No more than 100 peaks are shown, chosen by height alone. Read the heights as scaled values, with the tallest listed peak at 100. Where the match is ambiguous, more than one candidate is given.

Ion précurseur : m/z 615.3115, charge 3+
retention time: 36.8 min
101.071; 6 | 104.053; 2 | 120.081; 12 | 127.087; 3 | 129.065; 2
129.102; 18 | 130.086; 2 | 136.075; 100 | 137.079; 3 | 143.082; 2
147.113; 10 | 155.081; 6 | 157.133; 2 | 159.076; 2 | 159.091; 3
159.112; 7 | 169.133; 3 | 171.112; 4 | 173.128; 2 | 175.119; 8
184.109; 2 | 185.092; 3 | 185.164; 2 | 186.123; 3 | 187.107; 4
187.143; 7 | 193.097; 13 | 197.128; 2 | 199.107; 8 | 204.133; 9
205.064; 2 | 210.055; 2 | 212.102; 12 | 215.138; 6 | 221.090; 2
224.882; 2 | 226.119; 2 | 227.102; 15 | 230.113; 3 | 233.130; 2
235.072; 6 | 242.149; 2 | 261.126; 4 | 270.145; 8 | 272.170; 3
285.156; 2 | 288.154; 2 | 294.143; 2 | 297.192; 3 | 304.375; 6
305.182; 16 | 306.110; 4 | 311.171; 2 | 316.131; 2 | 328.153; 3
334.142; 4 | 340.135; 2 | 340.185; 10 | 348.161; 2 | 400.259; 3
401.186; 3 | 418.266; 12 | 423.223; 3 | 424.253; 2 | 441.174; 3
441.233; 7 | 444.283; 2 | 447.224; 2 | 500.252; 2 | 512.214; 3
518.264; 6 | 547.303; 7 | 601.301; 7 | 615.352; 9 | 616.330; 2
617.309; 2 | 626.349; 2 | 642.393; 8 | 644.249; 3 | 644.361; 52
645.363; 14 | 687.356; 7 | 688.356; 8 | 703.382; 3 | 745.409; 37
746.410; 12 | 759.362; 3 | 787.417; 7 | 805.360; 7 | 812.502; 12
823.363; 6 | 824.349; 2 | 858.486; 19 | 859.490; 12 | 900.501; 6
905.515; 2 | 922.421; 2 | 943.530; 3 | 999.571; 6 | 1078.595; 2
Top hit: VSM(+15.99)LATM(+15.99)GYITPEITGK (low); VSM(+15.99)LATM(+15.99)GYITPELTGK (low)
Leucine and isoleucine cannot be told apart here.
Neutral mass: 1842.913 Da
Peak identities for the leading candidate: 104.053 (immonium M); 129.102 (y1-H2O); 130.086 (y1-NH3); 136.075 (immonium Y); 137.079 (immonium Y M+1); 147.113 (y1); 159.076 (internal TG); 159.112 (a2); 171.112 (internal TP-CO); 186.123 (y2-H2O); 187.107 (b2); 187.143 (internal IT-CO); 193.097 (internal GY-CO); 197.128 (internal IT-H2O); 199.107 (internal TP); 204.133 (y2); 205.064 (internal M(+15.99)G); 215.138 (internal IT); 221.090 (internal GY); 227.102 (internal PE); 233.130 (internal M(+15.99)L-CO); 235.072 (internal SM(+15.99)); 261.126 (internal M(+15.99)L); 270.145 (b3-CH4SO); 288.154 (y3-NH3); 305.182 (y3); 306.110 (internal TM(+15.99)G); 316.131 (b3-H2O); 334.142 (b3); 340.185 (internal PEI); 348.161 (internal SM(+15.99)L); 400.259 (y4-H2O); 418.266 (y4); 441.233 (internal ITPE); 447.224 (b4); 500.252 (b5-H2O); 518.264 (b5); 547.303 (y5); 601.301 (b6-H2O); 626.349 (y6-H2O); 644.361 (y6); 645.363 (y6 M+1); 745.409 (y7); 746.410 (y7 M+1); 805.360 (b8-H2O); 823.363 (b8); 858.486 (y8); 859.490 (y8 M+1)

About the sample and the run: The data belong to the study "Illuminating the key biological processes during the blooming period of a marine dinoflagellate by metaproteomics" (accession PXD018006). The sample derives from Prorocentrum donghaiense. Sample conditions: material: cells (field phytoplankton); setting: coastal sea, dinoflagellate bloom area; extract: tryptic peptides, high-pH reversed-phase fraction. Peptides were generated by digestion with trypsin. Run on Q Exactive HF, fragmented with HCD.